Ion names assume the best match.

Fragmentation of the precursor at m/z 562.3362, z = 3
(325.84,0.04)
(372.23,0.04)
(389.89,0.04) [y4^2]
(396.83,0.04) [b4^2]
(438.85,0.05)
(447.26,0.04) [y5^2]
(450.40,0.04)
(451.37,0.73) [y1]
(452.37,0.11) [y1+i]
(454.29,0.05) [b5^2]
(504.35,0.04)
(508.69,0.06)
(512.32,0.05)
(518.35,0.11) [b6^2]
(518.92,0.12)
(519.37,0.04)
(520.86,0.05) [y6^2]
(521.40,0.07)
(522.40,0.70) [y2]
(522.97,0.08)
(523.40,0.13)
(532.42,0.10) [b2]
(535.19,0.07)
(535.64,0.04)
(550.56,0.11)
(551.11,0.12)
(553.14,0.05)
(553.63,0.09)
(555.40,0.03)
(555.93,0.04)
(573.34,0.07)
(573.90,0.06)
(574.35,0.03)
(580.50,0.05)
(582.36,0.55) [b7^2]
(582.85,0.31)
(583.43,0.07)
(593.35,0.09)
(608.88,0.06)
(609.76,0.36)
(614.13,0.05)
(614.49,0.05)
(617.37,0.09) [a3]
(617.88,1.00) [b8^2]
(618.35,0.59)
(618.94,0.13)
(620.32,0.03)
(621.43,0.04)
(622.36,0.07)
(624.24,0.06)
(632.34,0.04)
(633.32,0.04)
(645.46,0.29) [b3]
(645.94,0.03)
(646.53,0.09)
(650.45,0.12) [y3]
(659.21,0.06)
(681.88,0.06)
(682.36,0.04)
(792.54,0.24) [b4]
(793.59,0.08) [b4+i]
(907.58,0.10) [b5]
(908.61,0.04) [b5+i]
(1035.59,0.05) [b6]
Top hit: [TMTpro]-QVLFDQQAK[TMTpro]
Reliability: confident
PTMs: a TMTpro tag on the N-terminus and a TMTpro tag on K9
Calculated mass: 1683.9805 Da
Precursor mass error: +3.7 ppm
Share of listed intensity explained: 55%
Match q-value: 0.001
Stretches of unproven order: Q1-V2

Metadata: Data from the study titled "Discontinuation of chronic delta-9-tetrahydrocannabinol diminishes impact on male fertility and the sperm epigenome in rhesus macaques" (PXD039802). Biological source: Macaca mulatta. Sample details: run type: fraction series; material: seminal fluid; mixed conditions: pre-THC, moderate THC, heavy THC and post-discontinuation samples plus pooled reference. For digestion, trypsin was used. Instrument: Orbitrap Fusion. Fragments were measured at unit resolution, so match them within 0.5 m/z.